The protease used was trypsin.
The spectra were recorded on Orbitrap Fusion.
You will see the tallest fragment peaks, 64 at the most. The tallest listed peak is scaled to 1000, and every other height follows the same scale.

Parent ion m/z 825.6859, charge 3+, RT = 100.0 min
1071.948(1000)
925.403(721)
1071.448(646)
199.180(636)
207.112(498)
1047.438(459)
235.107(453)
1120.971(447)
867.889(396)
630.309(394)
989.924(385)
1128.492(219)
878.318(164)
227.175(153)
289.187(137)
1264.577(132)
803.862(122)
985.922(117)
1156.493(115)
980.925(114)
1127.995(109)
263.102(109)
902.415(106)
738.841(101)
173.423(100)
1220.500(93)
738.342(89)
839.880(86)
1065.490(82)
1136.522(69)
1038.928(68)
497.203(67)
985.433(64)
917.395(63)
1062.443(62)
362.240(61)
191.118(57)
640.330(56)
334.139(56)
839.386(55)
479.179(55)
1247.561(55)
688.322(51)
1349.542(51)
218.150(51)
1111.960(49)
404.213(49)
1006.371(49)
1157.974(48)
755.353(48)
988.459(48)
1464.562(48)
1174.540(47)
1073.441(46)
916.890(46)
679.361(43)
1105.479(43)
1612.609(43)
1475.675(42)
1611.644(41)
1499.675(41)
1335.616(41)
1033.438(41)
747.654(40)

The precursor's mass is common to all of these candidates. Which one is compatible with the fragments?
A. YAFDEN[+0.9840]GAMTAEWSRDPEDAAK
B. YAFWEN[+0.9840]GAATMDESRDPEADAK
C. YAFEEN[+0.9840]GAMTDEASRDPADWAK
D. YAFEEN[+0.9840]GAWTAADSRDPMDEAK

A; YAFDEN[+0.9840]GAMTAEWSRDPEDAAK. A count of matched b and y ions gives 17 for A, 10 for B, 5 for C and 5 for D.

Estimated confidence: secure
Identified fragments: 207.112 -> a2, 218.150 -> y2, 235.107 -> b2, 263.102 -> int. FD, 289.187 -> y3, 334.139 -> int. AFD, 404.213 -> y4, 497.203 -> b4, 630.309 -> y6, 738.342 -> y13++, 738.841 -> y13++ isotope, 747.654 -> y20+++, 803.862 -> y14++, 839.386 -> y15++, 839.880 -> y15++ isotope, 867.889 -> y16++, 916.890 -> y17-NH3++, 917.395 -> y17-NH3++ isotope, 925.403 -> y17++, 980.925 -> y18-H2O++, 989.924 -> y18++, 1038.928 -> y19-NH3++, 1047.438 -> y19++, 1111.960 -> y20-H2O++, 1120.971 -> y20++, 1156.493 -> y21++, 1174.540 -> y10, 1475.675 -> y13